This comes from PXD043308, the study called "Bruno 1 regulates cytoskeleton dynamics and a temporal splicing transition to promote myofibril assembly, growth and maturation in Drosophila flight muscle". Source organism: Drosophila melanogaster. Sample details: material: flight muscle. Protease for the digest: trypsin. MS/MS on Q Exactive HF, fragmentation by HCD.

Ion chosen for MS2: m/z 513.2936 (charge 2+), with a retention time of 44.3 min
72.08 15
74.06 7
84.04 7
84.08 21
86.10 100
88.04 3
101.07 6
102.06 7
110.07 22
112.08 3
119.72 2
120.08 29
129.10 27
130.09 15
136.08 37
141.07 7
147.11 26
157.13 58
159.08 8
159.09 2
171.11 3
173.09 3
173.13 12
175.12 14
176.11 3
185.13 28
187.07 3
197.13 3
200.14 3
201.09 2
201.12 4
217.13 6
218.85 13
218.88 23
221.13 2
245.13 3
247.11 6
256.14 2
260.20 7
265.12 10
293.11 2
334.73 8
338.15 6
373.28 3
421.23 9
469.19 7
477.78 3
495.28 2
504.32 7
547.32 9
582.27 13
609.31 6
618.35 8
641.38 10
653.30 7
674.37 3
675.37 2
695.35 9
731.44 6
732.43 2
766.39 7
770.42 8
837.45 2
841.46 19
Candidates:
1) ALAEHMLLK, probability 99%
PTMs: none
Formula: C46H80N12O12S
Precursor error: -1.3 ppm
Intensity explained: 58%
Cleavages seen: 8 of 8
From protein: Putative fatty acyl-CoA reductase CG5065 (CG5065, A1ZAI5)
Organism: Drosophila melanogaster
Residues the ladder does not order: none
Peak assignments:
| m/z | ion |
|---|---|
| 147.11 | y1 |
| 260.20 | y2 |
| 373.28 | y3 |
| 504.32 | y4 |
| 641.38 | y5 |
| 770.42 | y6 |
| 841.46 | y7 |
| 421.23 | y7++ |
| 477.78 | y8++ |
| 185.13 | b2 |
| 653.30 | b6 |
| 766.39 | b7 |
| 129.10 | y1-H2O |
| 130.09 | y1-NH3 |
| 157.13 | a2 |
| 173.09 | int(AE-CO) |
| 201.09 | int(AE) |
| 338.15 | int(AEH) |
| 469.19 | int(AEHM) |
| 495.28 | int(HMLL) |
| 84.04 | E-H2O immonium |
| 84.08 | K-NH3 immonium |
| 86.10 | L/I immonium |
| 102.06 | E immonium |
| 110.07 | H immonium |